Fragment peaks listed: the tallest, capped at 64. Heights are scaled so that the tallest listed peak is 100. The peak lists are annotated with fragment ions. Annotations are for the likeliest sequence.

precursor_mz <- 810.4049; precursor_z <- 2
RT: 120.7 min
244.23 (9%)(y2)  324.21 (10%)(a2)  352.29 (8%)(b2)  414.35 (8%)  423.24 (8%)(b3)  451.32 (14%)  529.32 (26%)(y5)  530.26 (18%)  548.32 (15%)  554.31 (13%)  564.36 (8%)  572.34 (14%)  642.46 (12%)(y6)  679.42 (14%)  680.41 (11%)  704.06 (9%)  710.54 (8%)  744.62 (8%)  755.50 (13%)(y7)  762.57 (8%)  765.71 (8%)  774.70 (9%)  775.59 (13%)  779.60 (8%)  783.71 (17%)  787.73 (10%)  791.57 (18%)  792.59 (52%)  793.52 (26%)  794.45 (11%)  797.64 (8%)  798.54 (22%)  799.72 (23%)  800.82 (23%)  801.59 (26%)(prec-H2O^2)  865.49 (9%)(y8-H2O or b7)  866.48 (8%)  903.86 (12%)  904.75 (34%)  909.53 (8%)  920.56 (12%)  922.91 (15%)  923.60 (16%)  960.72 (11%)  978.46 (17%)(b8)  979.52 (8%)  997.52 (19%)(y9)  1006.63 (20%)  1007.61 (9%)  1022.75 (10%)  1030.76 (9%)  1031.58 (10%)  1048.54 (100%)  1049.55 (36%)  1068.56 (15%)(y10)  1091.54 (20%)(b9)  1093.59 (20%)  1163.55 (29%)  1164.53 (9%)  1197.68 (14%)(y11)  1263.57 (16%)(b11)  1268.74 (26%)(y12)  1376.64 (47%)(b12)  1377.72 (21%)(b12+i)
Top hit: (+57.02)-MYAEANQLLGDIPK
Chance of being right: 0.70
Neutral mass: 1618.795 Da

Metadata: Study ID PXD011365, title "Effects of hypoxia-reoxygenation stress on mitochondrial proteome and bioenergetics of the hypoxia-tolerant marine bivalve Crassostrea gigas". Sample origin: Magallana gigas. Sample details: material: gill mitochondria; extract: phosphoprotein-enriched mitochondrial proteins. Cleavage enzyme: trypsin. MS/MS fragmentation: CID. Low-resolution MS/MS; allow 0.5 m/z on fragment masses.